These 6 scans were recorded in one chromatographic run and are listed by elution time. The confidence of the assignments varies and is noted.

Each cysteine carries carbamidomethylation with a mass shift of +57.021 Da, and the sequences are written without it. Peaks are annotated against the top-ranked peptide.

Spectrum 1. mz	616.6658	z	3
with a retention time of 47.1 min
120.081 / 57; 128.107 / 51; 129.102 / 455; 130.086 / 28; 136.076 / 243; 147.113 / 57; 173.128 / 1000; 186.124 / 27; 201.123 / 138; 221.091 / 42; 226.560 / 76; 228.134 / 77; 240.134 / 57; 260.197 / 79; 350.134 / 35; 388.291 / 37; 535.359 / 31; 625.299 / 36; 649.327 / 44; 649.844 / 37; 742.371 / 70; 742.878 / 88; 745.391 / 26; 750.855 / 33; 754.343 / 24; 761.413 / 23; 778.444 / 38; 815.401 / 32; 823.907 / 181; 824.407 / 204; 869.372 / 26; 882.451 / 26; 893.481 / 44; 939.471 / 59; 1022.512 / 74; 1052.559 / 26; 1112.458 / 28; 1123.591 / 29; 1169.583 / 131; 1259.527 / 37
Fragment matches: b2 at 228.13, y8 at 745.39, y9 at 882.45, y10 at 939.47, y11 at 1052.56, y12 at 1123.59
Interpretation: INVNGGAVALGHAIGNSGAR [0.90]
PTMs: none
Calculated monoisotopic mass: 1846.9762 Da
Likely co-fragmented peptide: SIYGEKFEDENFKLK, 3+, precursor 616.31. Ions: y1 at 147.11, b2 at 201.12, y2 at 260.20, y3 at 388.29, y4 at 535.36, y6 at 778.44, y8 at 1022.51, y9 at 1169.58

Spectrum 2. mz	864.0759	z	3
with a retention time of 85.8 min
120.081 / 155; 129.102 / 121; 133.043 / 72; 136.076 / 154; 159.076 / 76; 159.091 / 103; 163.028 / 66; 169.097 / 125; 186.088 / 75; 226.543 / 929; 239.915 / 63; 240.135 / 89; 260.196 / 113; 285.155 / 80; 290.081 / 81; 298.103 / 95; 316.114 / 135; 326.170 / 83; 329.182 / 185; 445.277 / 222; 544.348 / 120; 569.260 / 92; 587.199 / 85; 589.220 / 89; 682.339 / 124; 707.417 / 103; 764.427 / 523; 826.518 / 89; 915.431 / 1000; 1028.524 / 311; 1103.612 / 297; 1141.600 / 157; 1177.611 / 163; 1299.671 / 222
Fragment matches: y1-H2O at 129.10, Imm-C(cam) at 133.04, Imm-Y at 136.08, b2 at 186.09, y2 at 260.20, internal QVG at 285.16, internal DPL at 326.17, y4 at 445.28, y5 at 544.35, b6 at 587.20, y6 at 707.42, y7 at 764.43, y11 at 1177.61
Interpretation: ANGDNDPLDVCEIGEQVGYVGQIK [0.90]
PTMs: only the fixed ones
Calculated monoisotopic mass: 2589.2017 Da

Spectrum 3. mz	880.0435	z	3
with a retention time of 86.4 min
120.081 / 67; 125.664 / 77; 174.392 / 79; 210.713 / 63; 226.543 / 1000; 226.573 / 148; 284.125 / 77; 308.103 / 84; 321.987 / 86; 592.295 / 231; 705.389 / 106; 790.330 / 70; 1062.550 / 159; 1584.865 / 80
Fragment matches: Imm-F at 120.08, b2 at 308.10, y6 at 592.30, y7 at 705.39, y10 at 1062.55
Interpretation: FCFEGM(ox)EESGSEGLDELISSEAAK [0.60]

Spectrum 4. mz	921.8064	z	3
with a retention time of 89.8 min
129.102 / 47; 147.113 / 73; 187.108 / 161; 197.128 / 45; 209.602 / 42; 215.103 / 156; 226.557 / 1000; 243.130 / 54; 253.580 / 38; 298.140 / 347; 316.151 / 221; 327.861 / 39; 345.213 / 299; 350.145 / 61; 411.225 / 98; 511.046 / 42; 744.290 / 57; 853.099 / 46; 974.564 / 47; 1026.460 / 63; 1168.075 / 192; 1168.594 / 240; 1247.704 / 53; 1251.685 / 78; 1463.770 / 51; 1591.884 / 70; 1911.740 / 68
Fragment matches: y1-H2O at 129.10, y1 at 147.11, a2 at 187.11, b2 at 215.10, b3-H2O at 298.14, b3 at 316.15, y3 at 345.21, b4-H2O at 411.23, y9 at 974.56, b11-NH3 at 1026.46, y23 2+ at 1168.08, y15 at 1591.88
Interpretation: DVTIPGGNTGMEPGKTSFFQALGIPTK [0.90]
PTMs: none
Calculated monoisotopic mass: 2762.3949 Da

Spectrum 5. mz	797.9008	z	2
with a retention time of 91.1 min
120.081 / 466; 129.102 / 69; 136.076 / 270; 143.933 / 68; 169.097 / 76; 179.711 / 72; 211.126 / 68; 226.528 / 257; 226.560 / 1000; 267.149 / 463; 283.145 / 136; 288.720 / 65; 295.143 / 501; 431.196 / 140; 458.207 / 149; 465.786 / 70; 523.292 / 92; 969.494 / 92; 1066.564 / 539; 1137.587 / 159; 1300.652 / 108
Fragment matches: Imm-F at 120.08, y1-H2O at 129.10, Imm-Y at 136.08, internal AP at 169.10, a2 at 267.15, b2 at 295.14, b3 at 458.21, y5 at 523.29, y9 at 969.49, y10 at 1066.56, y11 at 1137.59, y12 at 1300.65
Interpretation: FFYAPAFDIYGGVK [0.90]
PTMs: none
Calculated monoisotopic mass: 1593.7868 Da

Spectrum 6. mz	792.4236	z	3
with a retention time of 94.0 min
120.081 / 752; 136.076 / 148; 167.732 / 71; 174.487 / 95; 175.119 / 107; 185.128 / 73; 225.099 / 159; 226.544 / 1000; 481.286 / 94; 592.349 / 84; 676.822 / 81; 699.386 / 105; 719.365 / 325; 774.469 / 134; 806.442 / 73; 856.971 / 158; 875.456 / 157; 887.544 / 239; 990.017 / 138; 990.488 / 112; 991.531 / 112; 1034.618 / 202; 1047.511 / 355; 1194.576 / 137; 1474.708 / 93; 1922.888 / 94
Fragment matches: Imm-F at 120.08, y1 at 175.12, b4 at 481.29, y7 at 719.37, b7 at 774.47, y9 at 875.46, b8 at 887.54, y10 at 990.49, b9 at 1034.62, y11 at 1047.51, y12 at 1194.58
Interpretation: RLPNPPVIFFFGDGVSDISAAR [0.90]
PTMs: none
Calculated monoisotopic mass: 2374.2434 Da

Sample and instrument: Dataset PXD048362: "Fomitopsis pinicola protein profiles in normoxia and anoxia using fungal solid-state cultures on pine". The specimen is from Fomitopsis pinicola. Cleaved with trypsin. The spectra were recorded on Orbitrap Exploris 480.